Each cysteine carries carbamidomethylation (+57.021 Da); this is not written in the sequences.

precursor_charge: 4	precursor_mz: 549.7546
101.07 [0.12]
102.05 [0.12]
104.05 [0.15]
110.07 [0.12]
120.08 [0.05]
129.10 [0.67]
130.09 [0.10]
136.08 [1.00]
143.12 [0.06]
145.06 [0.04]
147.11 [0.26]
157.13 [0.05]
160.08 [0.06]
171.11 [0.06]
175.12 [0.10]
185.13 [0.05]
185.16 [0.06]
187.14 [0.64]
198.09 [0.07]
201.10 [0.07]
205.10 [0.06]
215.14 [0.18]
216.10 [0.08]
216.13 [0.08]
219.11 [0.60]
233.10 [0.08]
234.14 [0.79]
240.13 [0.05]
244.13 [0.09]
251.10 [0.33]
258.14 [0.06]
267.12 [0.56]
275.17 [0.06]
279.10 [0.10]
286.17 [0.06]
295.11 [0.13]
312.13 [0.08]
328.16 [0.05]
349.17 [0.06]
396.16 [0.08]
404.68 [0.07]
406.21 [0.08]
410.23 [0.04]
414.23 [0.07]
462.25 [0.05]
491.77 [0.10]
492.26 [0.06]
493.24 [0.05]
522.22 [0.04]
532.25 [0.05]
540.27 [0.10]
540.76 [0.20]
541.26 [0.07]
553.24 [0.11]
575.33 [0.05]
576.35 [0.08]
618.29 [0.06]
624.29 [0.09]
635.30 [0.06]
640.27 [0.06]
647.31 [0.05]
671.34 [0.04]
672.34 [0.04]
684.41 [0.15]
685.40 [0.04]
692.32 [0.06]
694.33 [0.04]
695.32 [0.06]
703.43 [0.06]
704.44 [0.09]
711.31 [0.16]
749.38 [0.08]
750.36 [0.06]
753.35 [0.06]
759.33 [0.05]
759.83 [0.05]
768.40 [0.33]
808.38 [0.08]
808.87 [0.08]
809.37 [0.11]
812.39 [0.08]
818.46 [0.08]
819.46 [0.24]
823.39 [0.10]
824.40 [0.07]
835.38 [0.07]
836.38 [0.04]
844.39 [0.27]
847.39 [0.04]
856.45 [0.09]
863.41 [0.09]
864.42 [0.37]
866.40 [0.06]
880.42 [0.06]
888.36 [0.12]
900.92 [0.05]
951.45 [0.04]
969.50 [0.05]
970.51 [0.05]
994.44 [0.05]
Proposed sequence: YMTIAVEKHEEGPSAM(ox)MQK
Reliability: favoured, 75%
Not ruled out: YMTIAVEKHEEGPSAMM(ox)QK (outside chance, 15%)
The site of the modification is ambiguous.
Neutral mass: 2194.989 Da
What each peak is, assuming the first: {"101.07": "imm(Q)", "102.05": "imm(E)", "104.05": "imm(M)", "110.07": "imm(H)", "129.10": "y1-H2O", "130.09": "y1-NH3", "136.08": "imm(Y)", "147.11": "y1", "258.14": "y2-NH3", "267.12": "a2", "275.17": "y2", "286.17": "internal TIA", "295.11": "b2", "396.16": "b3", "404.68": "y7 2+", "406.21": "y3", "553.24": "y4", "624.29": "y5", "647.31": "y6-CH4SO", "711.31": "y6", "759.33": "y13 2+", "759.83": "y13 2+ isotope", "808.38": "b7", "808.87": "y14 2+", "809.37": "y14 2+ isotope", "812.39": "y15-CH4SO 2+", "835.38": "y15-H2O 2+", "844.39": "y15 2+", "847.39": "y8-H2O", "900.92": "y16 2+", "951.45": "y17 2+", "994.44": "y9"}
Likely also present: DYDKLIDSK [z=2] - y2 234.14, b2 279.10, y3 349.17, b4 522.22, b5 635.30, y6 703.43, y7 818.46, b7 863.41

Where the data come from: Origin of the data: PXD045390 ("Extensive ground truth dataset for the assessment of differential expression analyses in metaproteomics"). The protease here was trypsin. Instrument and fragmentation method: Orbitrap Exploris 480, HCD.